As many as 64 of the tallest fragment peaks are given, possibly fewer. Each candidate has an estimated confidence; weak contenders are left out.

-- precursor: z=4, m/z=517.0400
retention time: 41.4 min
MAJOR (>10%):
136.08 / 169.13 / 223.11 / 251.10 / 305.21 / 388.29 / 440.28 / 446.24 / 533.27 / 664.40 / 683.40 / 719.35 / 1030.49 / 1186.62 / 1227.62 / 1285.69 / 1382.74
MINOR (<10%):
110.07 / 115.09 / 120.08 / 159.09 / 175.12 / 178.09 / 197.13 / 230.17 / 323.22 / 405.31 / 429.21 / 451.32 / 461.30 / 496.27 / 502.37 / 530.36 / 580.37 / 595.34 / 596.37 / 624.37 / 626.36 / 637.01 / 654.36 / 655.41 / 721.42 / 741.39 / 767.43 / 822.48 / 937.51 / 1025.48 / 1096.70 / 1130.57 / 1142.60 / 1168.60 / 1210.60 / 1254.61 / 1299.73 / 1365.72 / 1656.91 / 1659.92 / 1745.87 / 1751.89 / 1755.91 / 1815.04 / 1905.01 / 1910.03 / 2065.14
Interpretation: (+304.21)-SYK(+304.21)PVYWSPSSR [fairly high, 90%]
Modifications: a TMTpro tag on the N-terminus and a TMTpro tag on K3 | Matched intensity: 19% | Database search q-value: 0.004 | Neutral mass: 2064.131 Da | Order taken from the database: S1-Y6, P9-S11
Interpreted peaks: Y immonium (136.08), W immonium (159.09), y1 (175.12), cleaved tag (305.21), y4-NH3 (429.21), y4 (446.24), y5 (533.27), y6 (719.35), b11-NH3++ (937.51), precursor (2065.14)

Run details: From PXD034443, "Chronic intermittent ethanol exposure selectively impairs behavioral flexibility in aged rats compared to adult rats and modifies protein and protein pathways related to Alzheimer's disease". Taxon: Rattus norvegicus. The digest was prepared with trypsin. Measured on Q Exactive HF.